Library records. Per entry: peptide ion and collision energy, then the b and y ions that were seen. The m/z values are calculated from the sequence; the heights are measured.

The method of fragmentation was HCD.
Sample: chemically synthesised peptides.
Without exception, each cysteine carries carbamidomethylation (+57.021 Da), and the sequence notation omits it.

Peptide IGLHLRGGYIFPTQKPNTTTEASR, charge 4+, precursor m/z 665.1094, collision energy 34
<pre>
171.113=11 (b2)
175.119=7 (y1)
262.151=2 (y2)
333.188=9 (y3)
402.746=4 (b8++)
421.256=4 (b4)
462.231=6 (y4)
477.579=9 (y13+++)
484.277=41 (b9++)
488.738=10 (y9++)
526.602=2 (y14+++)
540.819=21 (b10++)
552.786=14 (y10++)
563.278=14 (y5)
614.353=12 (b11++)
616.815=4 (y11++)
662.880=1 (b12++)
664.326=12 (y6)
667.339=10 (y12++)
690.441=2 (b6)
715.865=34 (y13++)
746.394=2 (y20+++)
765.374=13 (y7)
789.400=11 (y14++)
792.080=2 (y21+++)
804.484=3 (b8)
848.782=4 (y23+++)
879.417=11 (y8)
967.547=32 (b9)
976.469=100 (y9)
1080.631=19 (b10)
1104.564=10 (y10)
1227.700=10 (b11)
1232.623=2 (y11)
1333.671=1 (y12)
1430.723=1 (y13)
</pre>

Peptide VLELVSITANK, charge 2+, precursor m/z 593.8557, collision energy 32
<pre>
147.113=12 (y1)
213.160=100 (b2)
261.156=19 (y2)
332.193=17 (y3)
342.202=57 (b3)
423.258=2 (y8++)
433.241=38 (y4)
455.286=18 (b4)
546.325=15 (y5)
633.357=85 (y6)
732.425=63 (y7)
845.509=47 (y8)
974.552=86 (y9)
1087.636=12 (y10)
</pre>

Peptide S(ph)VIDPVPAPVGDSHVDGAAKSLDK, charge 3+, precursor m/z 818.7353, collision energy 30
<pre>
147.113=1 (y1)
267.074=9 (b2)
380.158=7 (b3)
462.256=4 (y4)
495.185=5 (b4)
590.351=1 (y5)
661.388=1 (y6)
691.306=2 (b6)
700.344=2 (y14++)
789.446=7 (y8)
798.405=29 (y16++)
833.923=4 (y17++)
882.450=100 (y18++)
904.473=3 (y9)
931.984=5 (y19++)
980.510=41 (y20++)
1003.542=2 (y10)
1038.024=17 (y21++)
1094.566=2 (y22++)
1227.633=3 (y12)
1399.681=2 (y14)
1595.802=2 (y16)
1763.892=1 (y18)
</pre>

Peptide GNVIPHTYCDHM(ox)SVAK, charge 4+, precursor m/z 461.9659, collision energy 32
<pre>
136.074=6 (imm. Y)
147.113=35 (y1)
172.072=55 (b2)
218.150=23 (y2)
271.140=10 (b3)
317.218=2 (y3)
344.676=14 (y6++)
404.250=12 (y4)
455.529=57 (y11+++)
482.205=33 (y8++)
487.880=100 (y12+++)
525.575=9 (y13+++)
551.286=8 (y5)
563.736=14 (y9++)
614.260=54 (y10++)
682.790=34 (y11++)
688.345=11 (y6)
731.316=29 (y12++)
803.372=3 (y7)
963.402=10 (y8)
1126.466=8 (y9)
1227.513=10 (y10)
</pre>

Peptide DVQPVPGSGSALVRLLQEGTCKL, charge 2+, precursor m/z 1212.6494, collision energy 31
<pre>
215.103=18 (b2)
260.197=5 (y2)
343.161=45 (b3)
420.228=8 (y3)
440.214=20 (b4)
521.275=2 (y4)
539.282=12 (b5)
578.297=10 (y5)
707.339=5 (y6)
835.398=5 (y7)
943.512=100 (y18++)
1041.572=73 (y20++)
1105.602=8 (y21++)
1155.136=15 (y22++)
1217.667=2 (y10)
</pre>

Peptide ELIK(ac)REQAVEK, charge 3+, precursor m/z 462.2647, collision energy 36
<pre>
147.113=90 (y1)
243.134=16 (b2)
276.155=61 (y2)
375.224=21 (y3)
430.235=46 (y7++)
446.261=24 (y4)
515.288=100 (y8++)
571.830=61 (y9++)
574.320=5 (y5)
628.372=9 (y10++)
703.362=6 (y6)
811.467=1 (b6)
859.463=5 (y7)
1029.569=4 (y8)
</pre>

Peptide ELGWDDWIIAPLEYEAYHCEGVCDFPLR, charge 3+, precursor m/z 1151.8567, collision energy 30
<pre>
175.119=18 (y1)
243.134=19 (b2)
300.155=6 (b3)
385.256=20 (y3)
486.235=10 (b4)
532.324=100 (y4)
601.262=10 (b5)
716.289=9 (b6)
807.382=22 (y6)
902.368=18 (b7)
958.409=8 (y15++)
963.472=25 (y8)
1015.452=10 (b8)
1022.930=9 (y16++)
1092.514=9 (y9)
1127.998=78 (y18++)
1163.517=62 (y19++)
1220.059=39 (y20++)
1252.545=23 (y10)
1389.604=25 (y11)
1552.667=8 (y12)
</pre>

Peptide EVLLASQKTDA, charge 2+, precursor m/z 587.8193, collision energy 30
<pre>
205.082=8 (y2)
229.118=72 (b2)
306.130=2 (y3)
342.202=50 (b3)
417.222=3 (y8++)
434.225=26 (y4)
455.286=9 (b4)
473.764=3 (y9++)
526.324=4 (b5)
562.283=10 (y5)
649.315=57 (y6)
720.352=100 (y7)
833.436=50 (y8)
946.520=32 (y9)
970.557=4 (b9)
</pre>

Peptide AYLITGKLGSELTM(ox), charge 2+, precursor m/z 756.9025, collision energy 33
<pre>
166.053=72 (y1)
235.108=100 (b2)
267.101=55 (y2)
348.192=67 (b3)
380.185=7 (y3)
461.276=5 (b4)
562.324=4 (b5)
583.310=2 (y11++)
619.345=2 (b6)
653.281=3 (y6)
766.365=5 (y7)
860.524=7 (b8)
894.460=5 (y8)
917.545=2 (b9)
951.482=18 (y9)
1052.529=40 (y10)
1133.620=4 (b11)
1165.613=15 (y11)
1278.697=3 (y12)
</pre>

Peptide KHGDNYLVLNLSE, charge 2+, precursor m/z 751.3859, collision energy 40
<pre>
148.060=59 (y1)
235.092=100 (y2)
266.161=33 (b2)
323.183=3 (b3)
348.177=7 (y3)
358.162=18 (b6++)
414.704=38 (b7++)
438.210=12 (b4)
464.238=20 (b8++)
520.780=9 (b9++)
552.253=11 (b5)
577.801=3 (b10++)
715.316=52 (b6)
828.400=93 (b7)
927.468=88 (b8)
1040.552=26 (b9)
1154.595=22 (b10)
</pre>

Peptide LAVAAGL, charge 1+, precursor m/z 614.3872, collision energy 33
<pre>
132.102=8 (y1)
185.128=72 (b2)
189.123=44 (y2)
260.160=21 (y3)
284.197=100 (b3)
331.198=24 (y4)
355.234=57 (b4)
426.271=18 (b5)
430.266=10 (y5)
483.293=10 (b6)
</pre>

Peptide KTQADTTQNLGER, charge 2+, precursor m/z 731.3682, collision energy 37
<pre>
175.119=42 (y1)
230.150=16 (b2)
304.162=5 (y2)
358.208=6 (b3)
361.183=28 (y3)
429.246=3 (b4)
474.267=17 (y4)
544.273=10 (b5)
588.310=27 (y5)
645.320=2 (b6)
716.369=27 (y6)
746.368=2 (b7)
817.416=42 (y7)
874.427=9 (b8)
918.464=99 (y8)
988.469=3 (b9)
1033.491=76 (y9)
1104.528=100 (y10)
1232.587=58 (y11)
1333.634=81 (y12)
</pre>